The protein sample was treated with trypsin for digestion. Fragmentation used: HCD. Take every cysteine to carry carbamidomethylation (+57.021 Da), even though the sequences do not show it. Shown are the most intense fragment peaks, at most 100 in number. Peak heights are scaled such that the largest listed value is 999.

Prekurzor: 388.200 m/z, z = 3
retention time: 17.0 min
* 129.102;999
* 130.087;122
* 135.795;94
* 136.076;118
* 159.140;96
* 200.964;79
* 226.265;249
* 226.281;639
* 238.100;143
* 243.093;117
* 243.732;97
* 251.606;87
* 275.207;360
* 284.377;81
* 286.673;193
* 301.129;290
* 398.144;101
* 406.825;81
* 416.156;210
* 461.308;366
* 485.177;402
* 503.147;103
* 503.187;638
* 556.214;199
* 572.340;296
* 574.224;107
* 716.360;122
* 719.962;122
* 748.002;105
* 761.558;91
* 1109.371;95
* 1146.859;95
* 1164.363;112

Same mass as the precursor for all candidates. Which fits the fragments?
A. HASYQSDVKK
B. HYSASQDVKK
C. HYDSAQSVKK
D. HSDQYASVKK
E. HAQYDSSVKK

C (HYDSAQSVKK). Matched b and y fragment ions: 1 for A, 2 for B, 6 for C, 2 for D and 2 for E.

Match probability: 0.99
Labelled peaks: 129.102 y(1)-H2O; 503.187 b(4); 485.177 b(4)-H2O; 461.308 y(4); 275.207 y(2); 572.340 y(5)-NH3; 301.129 b(2); 416.156 b(3); 556.214 b(5)-H2O; 286.673 y(5)-NH3(2+); 130.087 y(1)-NH3; 136.076 imm. Y; 243.093 b(4)-H2O(2+); 574.224 b(5); 398.144 b(3)-H2O